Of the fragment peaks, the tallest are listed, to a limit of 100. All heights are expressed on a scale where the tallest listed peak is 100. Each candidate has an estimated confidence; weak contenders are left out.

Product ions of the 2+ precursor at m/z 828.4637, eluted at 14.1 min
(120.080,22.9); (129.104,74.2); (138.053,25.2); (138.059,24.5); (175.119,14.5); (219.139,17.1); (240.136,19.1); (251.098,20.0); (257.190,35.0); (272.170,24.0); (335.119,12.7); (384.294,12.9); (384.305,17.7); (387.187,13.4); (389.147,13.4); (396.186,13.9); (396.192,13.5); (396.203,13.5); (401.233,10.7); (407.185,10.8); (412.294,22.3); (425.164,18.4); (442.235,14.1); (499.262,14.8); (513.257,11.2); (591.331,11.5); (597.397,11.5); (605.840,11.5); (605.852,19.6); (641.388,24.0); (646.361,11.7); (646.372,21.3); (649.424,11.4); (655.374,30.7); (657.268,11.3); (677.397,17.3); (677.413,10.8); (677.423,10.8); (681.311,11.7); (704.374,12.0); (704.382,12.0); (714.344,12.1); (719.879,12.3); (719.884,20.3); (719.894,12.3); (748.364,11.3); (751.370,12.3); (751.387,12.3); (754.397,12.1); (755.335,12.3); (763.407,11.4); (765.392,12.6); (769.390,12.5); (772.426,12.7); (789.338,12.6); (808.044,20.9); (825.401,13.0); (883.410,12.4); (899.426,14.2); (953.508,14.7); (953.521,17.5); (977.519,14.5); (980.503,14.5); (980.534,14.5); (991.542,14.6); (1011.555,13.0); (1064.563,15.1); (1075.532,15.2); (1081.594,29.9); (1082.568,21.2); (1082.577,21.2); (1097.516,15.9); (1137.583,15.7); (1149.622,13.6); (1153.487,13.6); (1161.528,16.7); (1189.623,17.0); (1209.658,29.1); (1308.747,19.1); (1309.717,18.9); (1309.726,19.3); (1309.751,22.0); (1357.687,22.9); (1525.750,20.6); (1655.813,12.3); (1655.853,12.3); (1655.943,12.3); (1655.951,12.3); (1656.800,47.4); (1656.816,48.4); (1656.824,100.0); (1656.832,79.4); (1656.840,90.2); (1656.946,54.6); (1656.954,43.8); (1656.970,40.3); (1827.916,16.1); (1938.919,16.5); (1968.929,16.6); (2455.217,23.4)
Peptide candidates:
* KAVIQHFQEKVESL [90%]
Mods: none
Molecular formula: C75H122N20O22
Monoisotopic mass: 1654.9043 Da
Error: +5.2 ppm
Intensity explained: 12%
From protein: Amyloid-beta precursor protein (APP, P05067)
Location: 429-442
Taxon: Homo sapiens
Residues the ladder does not order: K1-V3, Q5-H6, F7-Q8, E12-L14
Fragment assignments: y6 = 704.382; y11 = 1357.687; b4 = 412.294; b6 +QH = 677.413; b9 +FQE = 1081.594; b10 +K = 1209.658; b11 +V = 1308.747; y12-18(2+) = 719.884; b9-17 = 1064.563; b11-17(2+) = 646.361; b13-17(2+) = 754.397; imm F = 120.080; b11 iso1 = 1309.751

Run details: Sample origin: Homo sapiens. Sample conditions: run type: fraction series; strain: IHW09084; material: HLA-homozygous B lymphoblastoid cells; medium: RPMI with 15% fetal bovine serum and sodium pyruvate; extract: HLA-DQ-bound peptides (SPVL3 antibody affinity eluate); fraction: RP-HPLC fraction 20. A protease was not used on the sample before the peptides were measured. The data come from TripleTOF 5600.